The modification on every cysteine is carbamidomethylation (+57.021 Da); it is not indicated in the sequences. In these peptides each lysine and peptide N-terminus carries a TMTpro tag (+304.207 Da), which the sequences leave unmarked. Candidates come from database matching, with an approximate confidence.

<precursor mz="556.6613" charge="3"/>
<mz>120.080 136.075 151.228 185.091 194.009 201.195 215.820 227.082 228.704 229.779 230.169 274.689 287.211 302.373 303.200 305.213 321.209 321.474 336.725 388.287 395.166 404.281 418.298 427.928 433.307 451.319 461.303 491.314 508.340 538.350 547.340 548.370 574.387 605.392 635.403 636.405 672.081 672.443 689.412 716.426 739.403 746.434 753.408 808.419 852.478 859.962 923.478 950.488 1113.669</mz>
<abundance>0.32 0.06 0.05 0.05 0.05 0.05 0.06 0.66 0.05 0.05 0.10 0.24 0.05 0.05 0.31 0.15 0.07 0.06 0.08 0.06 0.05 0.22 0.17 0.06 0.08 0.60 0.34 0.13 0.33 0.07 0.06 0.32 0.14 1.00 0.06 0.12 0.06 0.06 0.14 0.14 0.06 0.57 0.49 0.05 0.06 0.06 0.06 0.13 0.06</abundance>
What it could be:
1. GVLDGM(ox)GLPGK	very high
Modifications: oxidation on M6
Elemental formula: C61[13C]14H128N14[15N]4O21S
Matched intensity: 47%
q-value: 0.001
Residues whose order the peaks leave open: G1-V2, M6-G7
What each peak is: {"y1 +K": 451.32, "y2 +G": 508.34, "y3 +P": 605.39, "y3++": 303.20, "b2 +GV": 461.30, "b3 +L": 574.39, "b4 +D": 689.41, "b5 +G": 746.43, "b7 +M(ox)G": 950.49, "y2-NH3": 491.31, "a2": 433.31, "whole tag": 305.21}

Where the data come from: Proteolysis was carried out with trypsin. Mass spectrometer: Orbitrap Exploris 480. Note that fragments of known charge are reported as if singly charged.